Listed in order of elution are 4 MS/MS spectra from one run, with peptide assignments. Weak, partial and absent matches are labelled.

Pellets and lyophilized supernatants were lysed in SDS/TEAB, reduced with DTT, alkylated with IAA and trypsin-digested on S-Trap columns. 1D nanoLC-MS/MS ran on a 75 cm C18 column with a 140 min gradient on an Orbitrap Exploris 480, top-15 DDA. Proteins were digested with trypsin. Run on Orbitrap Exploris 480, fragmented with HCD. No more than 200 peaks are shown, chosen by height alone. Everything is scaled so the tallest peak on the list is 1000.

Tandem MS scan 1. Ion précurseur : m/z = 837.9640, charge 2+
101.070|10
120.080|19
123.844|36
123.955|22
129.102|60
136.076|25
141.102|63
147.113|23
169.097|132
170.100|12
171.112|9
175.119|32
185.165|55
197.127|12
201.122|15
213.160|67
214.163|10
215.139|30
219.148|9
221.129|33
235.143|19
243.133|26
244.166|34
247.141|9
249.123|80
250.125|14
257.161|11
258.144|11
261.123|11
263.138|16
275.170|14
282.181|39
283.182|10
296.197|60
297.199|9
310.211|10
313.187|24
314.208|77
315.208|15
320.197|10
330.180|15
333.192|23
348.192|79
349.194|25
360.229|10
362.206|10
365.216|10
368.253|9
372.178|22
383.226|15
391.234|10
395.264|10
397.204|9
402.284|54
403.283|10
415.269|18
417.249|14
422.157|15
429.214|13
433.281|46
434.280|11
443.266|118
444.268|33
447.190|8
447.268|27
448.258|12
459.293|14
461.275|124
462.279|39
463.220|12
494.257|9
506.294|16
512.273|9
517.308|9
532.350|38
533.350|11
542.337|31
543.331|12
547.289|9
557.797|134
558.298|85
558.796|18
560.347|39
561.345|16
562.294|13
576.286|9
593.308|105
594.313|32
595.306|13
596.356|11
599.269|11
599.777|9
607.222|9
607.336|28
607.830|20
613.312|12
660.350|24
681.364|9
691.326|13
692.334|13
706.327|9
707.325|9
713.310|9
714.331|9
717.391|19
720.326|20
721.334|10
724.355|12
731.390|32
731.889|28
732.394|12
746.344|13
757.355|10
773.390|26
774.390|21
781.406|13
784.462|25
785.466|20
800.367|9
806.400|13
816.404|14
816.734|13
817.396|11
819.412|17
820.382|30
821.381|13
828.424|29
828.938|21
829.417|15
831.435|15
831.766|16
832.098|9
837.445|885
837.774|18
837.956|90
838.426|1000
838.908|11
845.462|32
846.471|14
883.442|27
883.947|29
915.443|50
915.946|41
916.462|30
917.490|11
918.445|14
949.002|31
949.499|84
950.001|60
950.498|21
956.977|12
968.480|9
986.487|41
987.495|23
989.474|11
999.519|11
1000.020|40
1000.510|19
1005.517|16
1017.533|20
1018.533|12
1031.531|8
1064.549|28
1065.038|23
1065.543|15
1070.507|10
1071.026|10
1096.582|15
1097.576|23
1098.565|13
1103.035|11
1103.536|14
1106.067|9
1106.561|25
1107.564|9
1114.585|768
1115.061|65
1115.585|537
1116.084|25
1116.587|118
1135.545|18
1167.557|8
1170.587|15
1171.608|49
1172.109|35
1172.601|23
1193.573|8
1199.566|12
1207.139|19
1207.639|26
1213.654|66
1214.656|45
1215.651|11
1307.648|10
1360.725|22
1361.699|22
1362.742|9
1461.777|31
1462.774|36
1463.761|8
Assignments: imm. Q = 101.070 | imm. F = 120.080 | y1-H2O = 129.102 | y1 = 147.113 | a2 = 185.165 | int(VP) = 197.127 | int(VT) = 201.122 | b2 = 213.160 | b2 isotope = 214.163 | int(TF-CO) = 221.129 | int(TF) = 249.123 | int(TF) isotope = 250.125 | b3-H2O = 296.197 | b3-H2O isotope = 297.199 | b3 = 314.208 | int(VTF-H2O) = 330.180 | int(VTF) = 348.192 | int(VTF) isotope = 349.194 | y3 = 402.284 | a4 = 433.281 | a4 isotope = 434.280 | b4-H2O = 443.266 | b4-H2O isotope = 444.268 | b4 = 461.275 | b4 isotope = 462.279 | y4 = 517.308 | a5 = 532.350 | a5 isotope = 533.350 | b5-H2O = 542.337 | y10++ = 557.797 | y10++ isotope = 558.298 | y10++ 2nd isotope = 558.796 | b5 = 560.347 | b5 isotope = 561.345 | y11++ = 607.336 | y6 = 717.391 | y13++ = 731.390 | y13++ isotope = 731.889 | y13++ 2nd isotope = 732.394 | y7-NH3 = 828.424 | y9-H2O = 999.519 | y9 = 1017.533 | y9 isotope = 1018.533 | y10-H2O = 1096.582 | y10 = 1114.585 | y10 isotope = 1115.585 | y10 2nd isotope = 1116.587 | y11 = 1213.654 | y11 isotope = 1214.656 | y11 2nd isotope = 1215.651 | y12 = 1360.725 | y13 = 1461.777 | y13 isotope = 1462.774
Call: LVTFVPTAQAEDVRK picked at isotope +1
Confidence: 0.99
Mods: none | Calculated monoisotopic mass: 1672.9148 Da | Cleavages seen: 9 of 14

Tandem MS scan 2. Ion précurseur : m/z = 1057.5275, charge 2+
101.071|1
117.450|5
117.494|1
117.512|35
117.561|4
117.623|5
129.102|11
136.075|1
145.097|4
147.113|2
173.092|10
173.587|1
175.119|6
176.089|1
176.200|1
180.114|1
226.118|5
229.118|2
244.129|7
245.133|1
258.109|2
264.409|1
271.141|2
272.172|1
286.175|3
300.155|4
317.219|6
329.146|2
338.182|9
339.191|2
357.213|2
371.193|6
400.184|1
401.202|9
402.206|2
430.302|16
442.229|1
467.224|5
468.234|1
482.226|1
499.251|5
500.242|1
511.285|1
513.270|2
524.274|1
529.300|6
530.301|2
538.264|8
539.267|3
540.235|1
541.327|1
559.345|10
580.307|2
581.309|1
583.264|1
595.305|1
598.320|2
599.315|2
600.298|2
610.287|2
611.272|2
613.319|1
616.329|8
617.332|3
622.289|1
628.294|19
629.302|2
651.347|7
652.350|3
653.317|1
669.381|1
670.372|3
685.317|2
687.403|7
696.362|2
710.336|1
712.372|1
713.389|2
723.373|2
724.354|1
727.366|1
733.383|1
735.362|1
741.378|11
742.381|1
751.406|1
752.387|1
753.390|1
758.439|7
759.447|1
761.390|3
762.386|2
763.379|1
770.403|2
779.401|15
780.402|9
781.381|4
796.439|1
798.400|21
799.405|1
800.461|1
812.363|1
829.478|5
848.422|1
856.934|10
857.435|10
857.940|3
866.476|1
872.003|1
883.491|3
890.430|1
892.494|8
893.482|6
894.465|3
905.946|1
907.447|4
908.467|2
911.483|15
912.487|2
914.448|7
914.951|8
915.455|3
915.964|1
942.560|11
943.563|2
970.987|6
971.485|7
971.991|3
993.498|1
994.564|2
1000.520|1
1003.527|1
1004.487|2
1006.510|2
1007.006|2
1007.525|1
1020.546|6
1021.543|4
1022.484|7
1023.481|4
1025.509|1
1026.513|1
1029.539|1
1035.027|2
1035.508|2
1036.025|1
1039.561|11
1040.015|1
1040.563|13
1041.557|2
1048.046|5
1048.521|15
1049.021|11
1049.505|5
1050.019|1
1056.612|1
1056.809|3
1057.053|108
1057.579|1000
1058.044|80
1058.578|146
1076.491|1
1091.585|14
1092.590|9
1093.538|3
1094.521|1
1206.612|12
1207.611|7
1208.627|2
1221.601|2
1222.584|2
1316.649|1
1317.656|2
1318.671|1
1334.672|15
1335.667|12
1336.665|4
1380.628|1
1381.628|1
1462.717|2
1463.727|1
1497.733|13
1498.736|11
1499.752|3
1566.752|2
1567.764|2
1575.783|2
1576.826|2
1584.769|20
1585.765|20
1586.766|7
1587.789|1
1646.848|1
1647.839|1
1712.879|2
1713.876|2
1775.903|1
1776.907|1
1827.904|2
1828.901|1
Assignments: imm. Q = 101.071 | imm. Y = 136.075 | a2 = 145.097 | b2 = 173.092 | y1 = 175.119 | int(LD) = 229.118 | int(DK) = 244.129 | int(DK) isotope = 245.133 | b3 = 286.175 | int(ALD) = 300.155 | y2 = 338.182 | int(LDK) = 357.213 | b4 = 401.202 | b4 isotope = 402.206 | int(QLAE) = 442.229 | y3 = 467.224 | b5-H2O = 511.285 | b5 = 529.300 | b5 isotope = 530.301 | y4 = 538.264 | y4 isotope = 539.267 | y10-NH3++ = 595.305 | b6-H2O = 598.320 | b6-NH3 = 599.315 | b6 = 616.329 | b6 isotope = 617.332 | y5 = 651.347 | y5 isotope = 652.350 | b7-H2O = 761.390 | b7 = 779.401 | b7 isotope = 780.402 | y14-NH3++ = 848.422 | y14++ = 856.934 | y14++ isotope = 857.435 | y14++ 2nd isotope = 857.940 | b8-NH3 = 890.430 | y7 = 892.494 | y15-NH3++ = 905.946 | b8 = 907.447 | y15++ = 914.448 | y15++ isotope = 914.951 | y15++ 2nd isotope = 915.455 | y15++ 3rd isotope = 915.964 | y16++ = 970.987 | y16++ isotope = 971.485 | y16++ 2nd isotope = 971.991 | y8-NH3 = 1003.527 | y17++ = 1006.510 | y17++ isotope = 1007.006 | y8 = 1020.546 | y8 isotope = 1021.543 | b9 = 1022.484 | b9 isotope = 1023.481 | precursor-NH3++ = 1048.521 | precursor-NH3++ isotope = 1049.021 | b10-NH3 = 1076.491 | y9 = 1091.585 | y9 isotope = 1092.590 | y10 = 1206.612 | y10 isotope = 1207.611 | b12-H2O = 1316.649 | b12-H2O isotope = 1317.656 | b12-H2O 2nd isotope = 1318.671 | b12 = 1334.672 | b12 isotope = 1335.667 | b12 2nd isotope = 1336.665 | b13 = 1462.717 | b13 isotope = 1463.727 | y12 = 1497.733 | y12 isotope = 1498.736 | y12 2nd isotope = 1499.752 | y13-H2O = 1566.752 | y13-H2O isotope = 1567.764 | b14 = 1575.783 | y13 = 1584.769 | y13 isotope = 1585.765 | y13 2nd isotope = 1586.766 | b15 = 1646.848 | b15 isotope = 1647.839 | y14 = 1712.879 | y14 isotope = 1713.876 | b16 = 1775.903 | b16 isotope = 1776.907 | y15 = 1827.904 | y15 isotope = 1828.901
Call: TALDKSYQDAQIQLAEYR picked at isotope +1
Confidence: 0.99
Mods: none | Calculated monoisotopic mass: 2112.0487 Da | Cleavages seen: 17 of 17

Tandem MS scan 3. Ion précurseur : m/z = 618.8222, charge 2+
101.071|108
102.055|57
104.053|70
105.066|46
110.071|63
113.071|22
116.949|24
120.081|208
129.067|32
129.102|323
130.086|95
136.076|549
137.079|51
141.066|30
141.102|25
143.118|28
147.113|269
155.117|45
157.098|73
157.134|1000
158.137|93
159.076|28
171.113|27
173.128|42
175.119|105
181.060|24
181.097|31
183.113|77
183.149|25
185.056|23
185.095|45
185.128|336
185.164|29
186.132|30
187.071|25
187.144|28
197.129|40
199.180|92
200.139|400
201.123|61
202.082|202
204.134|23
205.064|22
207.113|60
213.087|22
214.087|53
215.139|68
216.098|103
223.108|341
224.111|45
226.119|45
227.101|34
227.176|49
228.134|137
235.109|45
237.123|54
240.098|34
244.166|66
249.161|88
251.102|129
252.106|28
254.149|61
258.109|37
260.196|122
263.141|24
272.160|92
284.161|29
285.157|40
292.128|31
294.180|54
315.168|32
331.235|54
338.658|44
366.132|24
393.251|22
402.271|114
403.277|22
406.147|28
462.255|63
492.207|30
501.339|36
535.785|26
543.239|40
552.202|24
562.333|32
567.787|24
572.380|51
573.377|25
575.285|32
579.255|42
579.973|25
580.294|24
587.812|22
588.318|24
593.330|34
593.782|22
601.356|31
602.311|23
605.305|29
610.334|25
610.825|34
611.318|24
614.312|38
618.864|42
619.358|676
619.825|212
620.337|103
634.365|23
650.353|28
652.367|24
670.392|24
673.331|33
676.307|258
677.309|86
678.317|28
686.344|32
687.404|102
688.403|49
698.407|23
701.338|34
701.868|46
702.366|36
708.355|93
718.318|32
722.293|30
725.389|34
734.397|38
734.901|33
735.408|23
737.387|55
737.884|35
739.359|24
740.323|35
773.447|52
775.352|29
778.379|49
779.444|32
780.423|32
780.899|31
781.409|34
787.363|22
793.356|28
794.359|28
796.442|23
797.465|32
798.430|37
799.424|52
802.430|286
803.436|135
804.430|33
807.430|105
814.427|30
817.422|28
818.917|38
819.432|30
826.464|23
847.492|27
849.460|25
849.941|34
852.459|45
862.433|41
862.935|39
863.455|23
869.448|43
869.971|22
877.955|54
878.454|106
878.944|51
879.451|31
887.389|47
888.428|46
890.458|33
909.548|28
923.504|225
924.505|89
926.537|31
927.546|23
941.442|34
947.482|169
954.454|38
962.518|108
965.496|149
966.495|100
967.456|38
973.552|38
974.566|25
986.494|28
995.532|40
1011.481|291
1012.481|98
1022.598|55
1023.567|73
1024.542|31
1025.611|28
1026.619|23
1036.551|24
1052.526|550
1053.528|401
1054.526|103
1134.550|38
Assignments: y1-H2O = 129.102 | y1-NH3 = 130.086 | imm. Y = 136.076 | imm. Y isotope = 137.079 | y1 = 147.113 | a2 = 157.134 | a2 isotope = 158.137 | b2 = 185.128 | b2 isotope = 186.132 | a3 = 244.166 | b3-H2O = 254.149 | y2 = 260.196 | b3 = 272.160 | y3 = 331.235 | int(SYD) = 366.132 | y4 = 402.271 | y4 isotope = 403.277 | y5 = 501.339 | y6 = 572.380 | y7 = 687.404 | y7 isotope = 688.403 | y8 = 802.430 | y8 isotope = 803.436 | y9-H2O = 947.482 | y9 = 965.496 | y9 isotope = 966.495 | y10 = 1052.526 | y10 isotope = 1053.528 | y10 2nd isotope = 1054.526
Call: AISYDDAVAALK
Confidence: 0.90
Mods: none | Calculated monoisotopic mass: 1235.6398 Da | Precursor error: -8.0 ppm | Cleavages seen: 10 of 11

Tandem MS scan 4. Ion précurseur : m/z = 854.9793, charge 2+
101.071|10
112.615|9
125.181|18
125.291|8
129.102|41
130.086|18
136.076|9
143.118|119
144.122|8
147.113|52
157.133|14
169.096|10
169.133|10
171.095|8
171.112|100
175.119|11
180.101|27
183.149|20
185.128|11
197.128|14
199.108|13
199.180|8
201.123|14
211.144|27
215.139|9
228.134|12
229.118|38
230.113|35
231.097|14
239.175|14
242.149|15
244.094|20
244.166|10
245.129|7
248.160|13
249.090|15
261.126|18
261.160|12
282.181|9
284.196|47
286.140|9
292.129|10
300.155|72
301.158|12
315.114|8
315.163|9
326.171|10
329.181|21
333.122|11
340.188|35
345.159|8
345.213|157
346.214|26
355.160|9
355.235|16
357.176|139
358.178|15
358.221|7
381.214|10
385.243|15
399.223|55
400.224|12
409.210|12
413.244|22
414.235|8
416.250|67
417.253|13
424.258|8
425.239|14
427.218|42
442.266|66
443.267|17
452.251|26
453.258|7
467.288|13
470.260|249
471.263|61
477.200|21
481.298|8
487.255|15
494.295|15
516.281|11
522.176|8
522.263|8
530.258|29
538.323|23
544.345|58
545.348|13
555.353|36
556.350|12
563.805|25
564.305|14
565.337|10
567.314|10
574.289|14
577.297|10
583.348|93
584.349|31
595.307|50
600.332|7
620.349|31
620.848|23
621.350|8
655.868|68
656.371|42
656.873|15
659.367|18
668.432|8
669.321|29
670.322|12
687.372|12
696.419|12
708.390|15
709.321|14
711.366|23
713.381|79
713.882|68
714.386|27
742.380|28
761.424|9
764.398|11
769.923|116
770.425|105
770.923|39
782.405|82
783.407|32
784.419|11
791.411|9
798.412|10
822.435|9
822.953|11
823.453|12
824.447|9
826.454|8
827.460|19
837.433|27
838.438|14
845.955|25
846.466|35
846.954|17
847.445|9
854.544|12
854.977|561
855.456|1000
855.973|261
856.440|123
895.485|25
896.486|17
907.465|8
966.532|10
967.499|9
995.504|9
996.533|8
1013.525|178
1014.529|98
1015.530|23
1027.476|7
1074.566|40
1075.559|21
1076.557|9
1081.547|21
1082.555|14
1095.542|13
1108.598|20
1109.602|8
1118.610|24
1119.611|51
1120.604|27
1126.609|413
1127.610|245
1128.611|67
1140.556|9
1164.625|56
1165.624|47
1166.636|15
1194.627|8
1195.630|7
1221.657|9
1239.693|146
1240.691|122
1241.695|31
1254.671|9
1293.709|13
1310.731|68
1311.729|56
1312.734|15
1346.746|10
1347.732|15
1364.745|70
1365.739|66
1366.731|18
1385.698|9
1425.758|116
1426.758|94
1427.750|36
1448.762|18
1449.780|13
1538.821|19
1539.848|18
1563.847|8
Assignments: y1-H2O = 129.102 | y1-NH3 = 130.086 | a2 = 143.118 | a2 isotope = 144.122 | y1 = 147.113 | int(AI-CO) = 157.133 | int(AP) = 169.096 | b2 = 171.112 | int(AI) = 185.128 | int(PT) = 199.108 | int(SI) = 201.123 | int(ID) = 229.118 | y2 = 248.160 | b3 = 284.196 | int(IDA) = 300.155 | int(IDA) isotope = 301.158 | int(DKA) = 315.163 | y3 = 345.213 | y3 isotope = 346.214 | int(LD[Dehydrated]GS) = 355.160 | b4-H2O = 381.214 | b4 = 399.223 | b4 isotope = 400.224 | y4 = 416.250 | y4 isotope = 417.253 | a5 = 442.266 | a5 isotope = 443.267 | b5-H2O = 452.251 | b5-H2O isotope = 453.258 | b5 = 470.260 | b5 isotope = 471.263 | y5 = 544.345 | y5 isotope = 545.348 | a6 = 555.353 | y11++ = 563.805 | y11++ isotope = 564.305 | b6-H2O = 565.337 | b6 = 583.348 | b6 isotope = 584.349 | y12++ = 620.349 | y12++ isotope = 620.848 | y12++ 2nd isotope = 621.350 | y13++ = 655.868 | y13++ isotope = 656.371 | y13++ 2nd isotope = 656.873 | y6 = 659.367 | y14++ = 713.381 | y14++ isotope = 713.882 | y14++ 2nd isotope = 714.386 | y15++ = 769.923 | y15++ isotope = 770.425 | y15++ 2nd isotope = 770.923 | precursor-NH3++ = 846.466 | precursor++ = 854.977 | y10-H2O = 995.504 | y10 = 1013.525 | y10 isotope = 1014.529 | y10 2nd isotope = 1015.530 | y11-H2O = 1108.598 | y11-H2O isotope = 1109.602 | y11 = 1126.609 | y11 isotope = 1127.610 | y11 2nd isotope = 1128.611 | y12 = 1239.693 | y12 isotope = 1240.691 | y12 2nd isotope = 1241.695 | b13 = 1293.709 | y13 = 1310.731 | y13 isotope = 1311.729 | y13 2nd isotope = 1312.734 | b14 = 1364.745 | b14 isotope = 1365.739 | b14 2nd isotope = 1366.731 | y14 = 1425.758 | y14 isotope = 1426.758 | y14 2nd isotope = 1427.750
Call: GIIDAILD[Dehydrated]GSIDKAPTK
Confidence: 0.55
Not ruled out: GIIDAILDGS[Dehydrated]IDKAPTK (confidence 0.30)
Too few site-determining ions to place the modification firmly.